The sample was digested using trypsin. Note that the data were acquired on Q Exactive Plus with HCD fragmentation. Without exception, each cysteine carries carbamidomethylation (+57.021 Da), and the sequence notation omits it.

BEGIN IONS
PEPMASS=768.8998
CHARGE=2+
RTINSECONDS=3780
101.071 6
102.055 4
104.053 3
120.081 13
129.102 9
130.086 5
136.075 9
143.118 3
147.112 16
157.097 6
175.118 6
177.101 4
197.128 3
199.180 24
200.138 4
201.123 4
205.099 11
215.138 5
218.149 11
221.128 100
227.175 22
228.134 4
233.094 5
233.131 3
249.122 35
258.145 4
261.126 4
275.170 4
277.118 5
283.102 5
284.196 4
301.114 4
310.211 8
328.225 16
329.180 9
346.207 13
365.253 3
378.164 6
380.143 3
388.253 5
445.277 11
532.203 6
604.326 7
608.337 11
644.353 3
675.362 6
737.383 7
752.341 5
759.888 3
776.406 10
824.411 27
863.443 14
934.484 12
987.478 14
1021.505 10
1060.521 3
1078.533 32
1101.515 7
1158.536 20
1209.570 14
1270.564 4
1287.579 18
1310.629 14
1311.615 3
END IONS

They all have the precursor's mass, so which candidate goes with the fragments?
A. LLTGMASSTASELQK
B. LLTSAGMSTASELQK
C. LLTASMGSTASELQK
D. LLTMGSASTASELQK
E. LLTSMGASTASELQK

(D)

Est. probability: 99%
Annotated peaks: 101.071 [imm(Q)]; 102.055 [imm(E)]; 104.053 [imm(M)]; 129.102 [y1-H2O]; 130.086 [y1-NH3]; 147.112 [y1]; 199.180 [a2]; 227.175 [b2]; 258.145 [y2-NH3]; 275.170 [y2]; 310.211 [b3-H2O]; 328.225 [b3]; 388.253 [y3]; 604.326 [y5]; 675.362 [y6]; 759.888 [precursor-H2O++]; 776.406 [y7]; 863.443 [y8]; 934.484 [y9]; 1021.505 [y10]; 1060.521 [y11-H2O]; 1078.533 [y11]; 1209.570 [y12]; 1310.629 [y13]
Probable second peptide in the scan: TFEGNYSEYVQAK (2+, m/z 768.35): 218.149 [y2]; 249.122 [b2]; 346.207 [y3]; 378.164 [b3]; 445.277 [y4]; 608.337 [y5]; 737.383 [y6]; 824.411 [y7]; 987.478 [y8]; 1101.515 [y9]; 1158.536 [y10]; 1287.579 [y11]